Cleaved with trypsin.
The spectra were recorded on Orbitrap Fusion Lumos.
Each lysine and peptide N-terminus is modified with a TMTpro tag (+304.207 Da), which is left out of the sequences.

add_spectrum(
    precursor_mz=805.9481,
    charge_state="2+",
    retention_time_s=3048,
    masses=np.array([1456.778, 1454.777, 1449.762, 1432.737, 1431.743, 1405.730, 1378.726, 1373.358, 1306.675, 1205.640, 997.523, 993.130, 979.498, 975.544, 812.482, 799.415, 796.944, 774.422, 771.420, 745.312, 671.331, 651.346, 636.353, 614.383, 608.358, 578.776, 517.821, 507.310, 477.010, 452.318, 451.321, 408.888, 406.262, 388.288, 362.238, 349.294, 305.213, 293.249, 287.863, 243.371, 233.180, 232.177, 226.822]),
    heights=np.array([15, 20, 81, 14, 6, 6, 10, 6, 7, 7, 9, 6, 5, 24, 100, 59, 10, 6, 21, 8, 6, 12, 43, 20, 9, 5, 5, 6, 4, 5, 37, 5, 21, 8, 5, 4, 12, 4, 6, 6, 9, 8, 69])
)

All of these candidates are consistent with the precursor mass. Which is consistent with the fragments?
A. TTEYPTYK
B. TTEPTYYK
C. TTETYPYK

A fits best.

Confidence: very strong, 99%
Ion assignments:
451.321 → y1
614.383 → y2
812.482 → y4
975.544 → y5
1205.640 → y7
406.262 → b1
507.310 → b2
636.353 → b3
799.415 → b4
997.523 → b6
979.498 → b6-H2O
608.358 → a3
771.420 → a4
796.944 → prec-H2O++
305.213 → whole tag